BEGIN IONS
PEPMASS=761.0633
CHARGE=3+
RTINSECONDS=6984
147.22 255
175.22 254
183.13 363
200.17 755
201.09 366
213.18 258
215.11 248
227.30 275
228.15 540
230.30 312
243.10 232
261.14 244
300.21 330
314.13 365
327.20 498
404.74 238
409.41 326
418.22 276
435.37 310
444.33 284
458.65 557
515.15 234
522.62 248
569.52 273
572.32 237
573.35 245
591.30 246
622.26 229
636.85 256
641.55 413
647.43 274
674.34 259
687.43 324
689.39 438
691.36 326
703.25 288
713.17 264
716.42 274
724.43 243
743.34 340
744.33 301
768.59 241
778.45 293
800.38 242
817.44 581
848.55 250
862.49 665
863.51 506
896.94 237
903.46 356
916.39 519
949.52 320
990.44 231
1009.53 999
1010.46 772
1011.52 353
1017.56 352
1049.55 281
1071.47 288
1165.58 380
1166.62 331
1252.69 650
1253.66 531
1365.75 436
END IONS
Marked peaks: 147.22 [y1 +K]; 418.22 [y4 +ASL]; 862.49 [y8]; 1009.53 [y9 +F]; 1165.58 [y11 +GV]; 1252.69 [y12 +S]; 1365.75 [y13 +L]; 228.15 [b2 +NL]; 327.20 [b3 +V]; 689.39 [b6 +QSM[+15.9949]]; 817.44 [b7 +Q]; 916.39 [b8 +V]; 636.85 [b12^2]; 243.10 [y2-17]; 674.34 [y13-18^2]; 800.38 [b7-17]; 200.17 [a2]; 1010.46 [y9 iso1]; 1166.62 [y11 iso1]; 1253.66 [y12 iso1]
Peptide matches:
#1 NLVQSM[+15.9949]QVLSGVFTDVEASLK, probability 99%
Modifications: oxidation on M6 | Elemental formula: C99H165N25O34S | Matched intensity: 42% | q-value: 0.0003 | Residues the ladder does not order: N1-L2, Q4-M6, G11-V12, T14-E17, A18-L20

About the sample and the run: The study covers Homo sapiens and Mus musculus. Recorded for this sample: extract: in-gel tryptic digest. Proteolytic enzyme: trypsin. Instrument used: Orbitrap Fusion Lumos. Fragmentation used: HCD. The fragment scans are low resolution (about ±0.5 m/z).